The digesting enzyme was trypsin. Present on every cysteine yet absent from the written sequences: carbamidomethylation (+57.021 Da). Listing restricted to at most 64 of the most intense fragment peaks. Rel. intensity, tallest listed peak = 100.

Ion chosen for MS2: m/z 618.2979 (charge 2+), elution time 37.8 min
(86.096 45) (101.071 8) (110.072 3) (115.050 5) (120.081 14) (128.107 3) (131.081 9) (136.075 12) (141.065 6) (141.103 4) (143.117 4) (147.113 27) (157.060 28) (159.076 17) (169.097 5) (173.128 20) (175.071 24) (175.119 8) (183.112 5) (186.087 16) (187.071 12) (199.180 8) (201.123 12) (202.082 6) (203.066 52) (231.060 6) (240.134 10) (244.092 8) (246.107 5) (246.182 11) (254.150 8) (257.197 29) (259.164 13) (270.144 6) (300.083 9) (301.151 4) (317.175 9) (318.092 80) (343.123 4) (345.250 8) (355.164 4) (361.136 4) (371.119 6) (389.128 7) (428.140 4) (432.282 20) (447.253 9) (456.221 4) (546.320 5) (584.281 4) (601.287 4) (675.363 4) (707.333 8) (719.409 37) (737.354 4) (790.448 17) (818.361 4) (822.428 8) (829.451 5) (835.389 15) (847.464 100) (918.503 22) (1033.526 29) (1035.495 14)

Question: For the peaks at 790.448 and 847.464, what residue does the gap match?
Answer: The observed gap, 57.016, agrees with the residue mass of glycine (G), 57.021.

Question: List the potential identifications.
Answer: SDDAGATWSVVK (firm)

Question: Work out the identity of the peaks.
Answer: [(147.11, "y1+"), (246.18, "y2+"), (345.25, "y3+"), (432.28, "y4+"), (719.41, "y6+"), (790.45, "y7+"), (847.46, "y8+"), (918.50, "y9+"), (1033.53, "y10+"), (203.07, "b2+"), (318.09, "b3+"), (389.13, "b4+"), (829.45, "y8-H2O+"), (300.08, "b3-H2O+"), (371.12, "b4-H2O+"), (428.14, "b5-H2O+"), (175.07, "a2+"), (361.14, "a4+"), (159.08, "int(DA-CO)"), (187.07, "int(DA)"), (231.06, "int(DD)"), (244.09, "int(DAG)"), (301.15, "int(AGAT)")]

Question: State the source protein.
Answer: Vacuolar protein sorting/targeting protein 10 (SMACR_04327, A0A8S9A505), residues 64 to 75.

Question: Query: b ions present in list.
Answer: b2, b3 and b4.